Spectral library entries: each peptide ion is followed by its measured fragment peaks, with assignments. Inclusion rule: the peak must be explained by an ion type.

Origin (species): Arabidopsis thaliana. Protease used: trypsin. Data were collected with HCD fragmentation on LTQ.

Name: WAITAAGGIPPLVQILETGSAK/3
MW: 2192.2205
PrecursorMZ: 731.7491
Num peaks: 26
101.071 81 imm. Q
129.102 94 y1-H2O
147.113 111 y1
159.090 69 imm. W
228.133 89 internal GGI
230.129 75 a2
258.122 219 b2
308.196 140 internal IPP
362.201 82 y4
407.263 159 internal PPLV
463.248 213 y5
464.757 80 y9-H2O(2+)
535.322 187 internal PPLVQ
592.289 170 y6
614.333 67 b6
628.367 86 y12(2+)
676.890 999 y13(2+)
705.374 308 y7
710.359 111 b8-H2O
728.370 170 b8
818.460 165 y8
841.454 193 b9
946.516 183 y9
1045.590 76 y10
1255.721 105 y12
1352.771 105 y13
Confidence in the match: very strong

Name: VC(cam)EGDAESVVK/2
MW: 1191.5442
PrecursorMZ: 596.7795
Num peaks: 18
102.055 124 imm. E
129.102 527 y1-H2O
130.086 227 y1-NH3
133.043 269 imm. C(cam)
147.113 549 y1
232.111 384 a2
246.181 233 y2
260.106 832 b2
389.147 89 b3
432.280 260 y4
538.239 215 y10-H2O(2+)
547.245 409 y10(2+)
632.361 255 y6
747.386 124 y7
804.409 777 y8
915.441 150 y9-H2O
933.451 999 y9
1093.480 176 y10
Confidence in the match: very strong

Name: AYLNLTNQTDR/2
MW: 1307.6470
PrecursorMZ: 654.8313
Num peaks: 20
101.071 130 imm. Q
136.075 864 imm. Y
175.119 397 y1
200.139 113 internal LN-CO
207.112 999 a2
215.138 100 internal LT
216.097 81 internal TN
228.134 348 internal LN
235.107 978 b2
348.190 163 b3
391.194 192 y3
462.231 87 b4
519.248 78 y4
633.294 350 y5
734.341 802 y6
847.426 348 y7
944.441 129 y8-NH3
961.468 637 y8
1057.525 82 y9-NH3
1074.550 279 y9
Confidence in the match: very strong